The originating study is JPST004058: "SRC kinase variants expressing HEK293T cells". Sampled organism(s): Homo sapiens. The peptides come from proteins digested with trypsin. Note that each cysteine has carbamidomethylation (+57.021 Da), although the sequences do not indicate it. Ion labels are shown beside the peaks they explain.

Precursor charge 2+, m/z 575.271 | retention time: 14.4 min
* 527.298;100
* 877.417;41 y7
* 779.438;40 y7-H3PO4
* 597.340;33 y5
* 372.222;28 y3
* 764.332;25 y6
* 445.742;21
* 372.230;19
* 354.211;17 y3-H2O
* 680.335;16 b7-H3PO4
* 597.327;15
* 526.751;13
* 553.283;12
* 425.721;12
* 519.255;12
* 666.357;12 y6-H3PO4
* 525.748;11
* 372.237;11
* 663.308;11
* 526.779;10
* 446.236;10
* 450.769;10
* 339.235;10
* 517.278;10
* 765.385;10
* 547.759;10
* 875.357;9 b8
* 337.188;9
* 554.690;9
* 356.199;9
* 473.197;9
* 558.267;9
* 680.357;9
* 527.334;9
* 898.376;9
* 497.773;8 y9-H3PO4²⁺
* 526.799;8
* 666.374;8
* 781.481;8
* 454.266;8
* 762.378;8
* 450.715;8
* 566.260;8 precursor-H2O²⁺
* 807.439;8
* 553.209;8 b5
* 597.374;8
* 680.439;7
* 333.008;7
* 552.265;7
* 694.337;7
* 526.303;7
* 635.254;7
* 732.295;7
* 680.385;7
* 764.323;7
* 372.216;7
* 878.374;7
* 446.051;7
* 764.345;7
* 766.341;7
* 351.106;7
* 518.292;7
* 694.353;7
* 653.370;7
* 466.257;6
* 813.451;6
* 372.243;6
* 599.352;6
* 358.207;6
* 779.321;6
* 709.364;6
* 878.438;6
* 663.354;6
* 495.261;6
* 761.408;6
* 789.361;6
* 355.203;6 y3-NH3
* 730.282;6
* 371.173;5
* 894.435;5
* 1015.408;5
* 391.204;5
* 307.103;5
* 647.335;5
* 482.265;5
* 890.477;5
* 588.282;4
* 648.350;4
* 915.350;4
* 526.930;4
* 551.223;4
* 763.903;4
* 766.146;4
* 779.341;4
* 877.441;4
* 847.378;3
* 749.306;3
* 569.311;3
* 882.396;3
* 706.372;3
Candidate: GSQLS[+79.9663]PQPQK
Reliability: almost certain
Other possibilities: n/a
Intensity explained: 25%
Backbone bonds with an ion: 5 of 9
Species: Homo sapiens
Neutral mass: 1148.527 Da